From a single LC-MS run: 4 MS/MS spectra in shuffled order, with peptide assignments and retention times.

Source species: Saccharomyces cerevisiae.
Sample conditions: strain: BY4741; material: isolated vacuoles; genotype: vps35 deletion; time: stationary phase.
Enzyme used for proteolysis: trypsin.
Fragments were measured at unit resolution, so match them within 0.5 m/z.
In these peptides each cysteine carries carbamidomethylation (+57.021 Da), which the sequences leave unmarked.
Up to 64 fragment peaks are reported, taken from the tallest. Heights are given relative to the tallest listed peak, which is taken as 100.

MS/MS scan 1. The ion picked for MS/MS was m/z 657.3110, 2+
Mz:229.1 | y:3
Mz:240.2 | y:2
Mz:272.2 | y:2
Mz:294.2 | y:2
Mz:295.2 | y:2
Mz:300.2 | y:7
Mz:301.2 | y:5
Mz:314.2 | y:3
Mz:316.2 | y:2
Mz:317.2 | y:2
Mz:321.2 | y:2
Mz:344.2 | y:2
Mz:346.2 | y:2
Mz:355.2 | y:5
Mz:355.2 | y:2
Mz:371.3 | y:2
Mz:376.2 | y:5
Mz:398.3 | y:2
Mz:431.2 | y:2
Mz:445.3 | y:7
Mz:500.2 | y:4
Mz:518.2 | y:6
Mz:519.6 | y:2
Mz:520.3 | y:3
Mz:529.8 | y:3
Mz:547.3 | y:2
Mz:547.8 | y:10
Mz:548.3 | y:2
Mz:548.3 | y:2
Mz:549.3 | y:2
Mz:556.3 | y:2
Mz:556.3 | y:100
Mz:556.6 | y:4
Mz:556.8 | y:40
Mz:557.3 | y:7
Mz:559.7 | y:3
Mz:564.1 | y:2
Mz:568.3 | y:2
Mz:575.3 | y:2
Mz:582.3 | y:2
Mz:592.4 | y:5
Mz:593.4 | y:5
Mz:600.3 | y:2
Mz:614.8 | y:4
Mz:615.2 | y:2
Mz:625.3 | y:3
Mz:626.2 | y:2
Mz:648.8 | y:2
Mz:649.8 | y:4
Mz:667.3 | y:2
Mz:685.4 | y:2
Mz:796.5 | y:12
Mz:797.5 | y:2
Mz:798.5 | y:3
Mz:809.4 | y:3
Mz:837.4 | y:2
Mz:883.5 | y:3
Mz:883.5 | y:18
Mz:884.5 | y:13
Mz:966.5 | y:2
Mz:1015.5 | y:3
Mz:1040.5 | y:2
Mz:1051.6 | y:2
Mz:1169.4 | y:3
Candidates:
#1 SDPMSGFFGLQK (near certain)
Matched peaks: a3+ at 272.2; b3+ at 300.2; y3-NH3+ at 371.3; b4+ at 431.2; y4+ at 445.3; b5-H2O+ at 500.2; b5+ at 518.2; y10++ at 556.3; y5+ at 592.4; y7+ at 796.5; y7+ M+1 at 797.5; y8+ at 883.5; y8+ M+1 at 884.5
Retention time: 20.7 min

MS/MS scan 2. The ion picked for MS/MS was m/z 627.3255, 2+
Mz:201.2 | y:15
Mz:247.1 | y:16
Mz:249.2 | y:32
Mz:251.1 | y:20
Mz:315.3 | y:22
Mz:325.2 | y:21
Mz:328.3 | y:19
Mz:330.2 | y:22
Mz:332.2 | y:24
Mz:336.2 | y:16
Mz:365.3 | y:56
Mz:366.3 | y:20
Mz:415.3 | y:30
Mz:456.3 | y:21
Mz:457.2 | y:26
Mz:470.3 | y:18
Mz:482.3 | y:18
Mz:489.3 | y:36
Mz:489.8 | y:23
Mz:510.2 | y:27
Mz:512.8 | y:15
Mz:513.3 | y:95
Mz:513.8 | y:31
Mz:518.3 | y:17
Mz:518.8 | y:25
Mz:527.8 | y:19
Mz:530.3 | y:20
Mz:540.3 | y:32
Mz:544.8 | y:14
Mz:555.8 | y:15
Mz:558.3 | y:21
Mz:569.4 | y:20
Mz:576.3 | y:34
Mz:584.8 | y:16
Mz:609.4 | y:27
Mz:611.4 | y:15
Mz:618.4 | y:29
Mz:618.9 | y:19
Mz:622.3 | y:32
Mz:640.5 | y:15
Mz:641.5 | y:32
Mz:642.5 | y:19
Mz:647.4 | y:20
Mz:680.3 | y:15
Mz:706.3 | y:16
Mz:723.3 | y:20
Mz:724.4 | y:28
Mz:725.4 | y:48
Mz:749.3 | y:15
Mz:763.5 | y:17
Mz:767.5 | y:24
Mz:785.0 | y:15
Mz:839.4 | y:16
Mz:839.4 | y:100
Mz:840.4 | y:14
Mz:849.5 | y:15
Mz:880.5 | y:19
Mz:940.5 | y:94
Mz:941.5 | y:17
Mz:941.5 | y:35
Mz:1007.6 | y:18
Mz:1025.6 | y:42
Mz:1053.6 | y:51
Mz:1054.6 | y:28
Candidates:
#1 SILTDDMLFKA (near certain)
Matched peaks: b2+ at 201.2; y3+ at 365.3; b4+ at 415.3; b5+ at 530.3; y5+ at 609.4; prec-H2O++ at 618.4; y6+ at 724.4; y7+ at 839.4; y7+ M+1 at 840.4; y8+ at 940.5; y8+ M+1 at 941.5; y9+ at 1053.6; y9+ M+1 at 1054.6
Retention time: 22.1 min

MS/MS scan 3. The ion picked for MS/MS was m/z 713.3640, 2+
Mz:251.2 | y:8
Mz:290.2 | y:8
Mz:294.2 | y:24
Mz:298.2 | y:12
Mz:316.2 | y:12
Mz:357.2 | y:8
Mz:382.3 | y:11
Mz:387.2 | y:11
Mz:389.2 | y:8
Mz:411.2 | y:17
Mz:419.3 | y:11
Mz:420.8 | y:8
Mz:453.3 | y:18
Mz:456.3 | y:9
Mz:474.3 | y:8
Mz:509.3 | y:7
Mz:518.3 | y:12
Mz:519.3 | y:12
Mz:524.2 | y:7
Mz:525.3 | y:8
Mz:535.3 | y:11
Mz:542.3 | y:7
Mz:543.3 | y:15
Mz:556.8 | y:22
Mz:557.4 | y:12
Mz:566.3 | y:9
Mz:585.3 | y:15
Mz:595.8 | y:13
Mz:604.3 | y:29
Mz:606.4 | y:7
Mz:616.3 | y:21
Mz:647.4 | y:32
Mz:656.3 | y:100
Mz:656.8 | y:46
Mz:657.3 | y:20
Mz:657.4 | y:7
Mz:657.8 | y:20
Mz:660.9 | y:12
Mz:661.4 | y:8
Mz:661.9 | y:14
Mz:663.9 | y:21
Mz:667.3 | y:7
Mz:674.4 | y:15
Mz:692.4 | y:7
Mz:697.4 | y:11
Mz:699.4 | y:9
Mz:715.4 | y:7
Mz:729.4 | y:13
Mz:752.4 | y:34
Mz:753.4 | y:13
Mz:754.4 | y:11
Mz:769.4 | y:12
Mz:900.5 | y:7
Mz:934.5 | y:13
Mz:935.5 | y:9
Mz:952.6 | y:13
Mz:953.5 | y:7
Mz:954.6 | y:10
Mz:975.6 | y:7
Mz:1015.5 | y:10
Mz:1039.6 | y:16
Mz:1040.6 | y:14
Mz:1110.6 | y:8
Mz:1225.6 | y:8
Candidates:
#1 VTDASSLPHVAELS (near certain)
Matched peaks: b3-H2O+ at 298.2; b3+ at 316.2; b4+ at 387.2; y4+ at 419.3; b5-H2O+ at 456.3; b5+ at 474.3; y5+ at 518.3; b6-H2O+ at 543.3; b12++ or y12-H2O++ at 604.3; b7-H2O+ at 656.3; b13++ at 660.9; y13++ at 663.9; b7+ at 674.4; y7+ at 752.4; y9-H2O+ at 934.5; y9-H2O+ M+1 at 935.5; y9+ at 952.6; y9+ M+1 at 953.5; y10+ at 1039.6; y11+ at 1110.6; y12+ at 1225.6
Retention time: 16.1 min

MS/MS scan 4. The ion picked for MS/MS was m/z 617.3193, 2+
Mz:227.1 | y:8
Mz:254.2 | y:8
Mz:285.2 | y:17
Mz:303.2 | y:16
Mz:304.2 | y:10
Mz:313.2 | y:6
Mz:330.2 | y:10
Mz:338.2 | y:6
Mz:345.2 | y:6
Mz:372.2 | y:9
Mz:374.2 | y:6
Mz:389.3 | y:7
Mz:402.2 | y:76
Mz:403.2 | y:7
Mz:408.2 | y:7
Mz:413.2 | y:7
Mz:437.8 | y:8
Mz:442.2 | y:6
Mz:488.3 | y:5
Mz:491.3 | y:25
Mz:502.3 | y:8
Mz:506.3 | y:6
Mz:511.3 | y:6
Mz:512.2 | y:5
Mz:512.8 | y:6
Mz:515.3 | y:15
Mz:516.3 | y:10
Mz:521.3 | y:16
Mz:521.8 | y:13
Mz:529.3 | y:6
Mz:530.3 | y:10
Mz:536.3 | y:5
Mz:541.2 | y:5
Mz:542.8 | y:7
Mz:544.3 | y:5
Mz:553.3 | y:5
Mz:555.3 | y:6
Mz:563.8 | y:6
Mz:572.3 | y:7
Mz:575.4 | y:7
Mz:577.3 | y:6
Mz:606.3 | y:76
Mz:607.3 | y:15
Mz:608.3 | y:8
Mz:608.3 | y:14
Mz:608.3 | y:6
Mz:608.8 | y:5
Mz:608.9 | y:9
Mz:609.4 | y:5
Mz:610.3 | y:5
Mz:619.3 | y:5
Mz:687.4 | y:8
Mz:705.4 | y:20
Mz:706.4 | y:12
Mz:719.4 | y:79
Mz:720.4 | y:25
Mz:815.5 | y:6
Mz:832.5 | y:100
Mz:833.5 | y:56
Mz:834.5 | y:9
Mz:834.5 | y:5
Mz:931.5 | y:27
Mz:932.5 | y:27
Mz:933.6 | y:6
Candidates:
#1 SSQVLIDENTK (near certain)
Matched peaks: b3-H2O+ at 285.2; b3+ at 303.2; y3-NH3+ at 345.2; a4+ at 374.2; b4+ at 402.2; b4+ M+1 at 403.2; y4+ at 491.3; b5+ at 515.3; y9-H2O++ at 521.3; y9++ at 530.3; y5+ at 606.3; y5+ M+1 at 607.3; b6-H2O+ at 610.3; y6+ at 719.4; y6+ M+1 at 720.4; y7-NH3+ at 815.5; y7+ at 832.5; y7+ M+1 at 833.5; y8+ at 931.5
Retention time: 10.9 min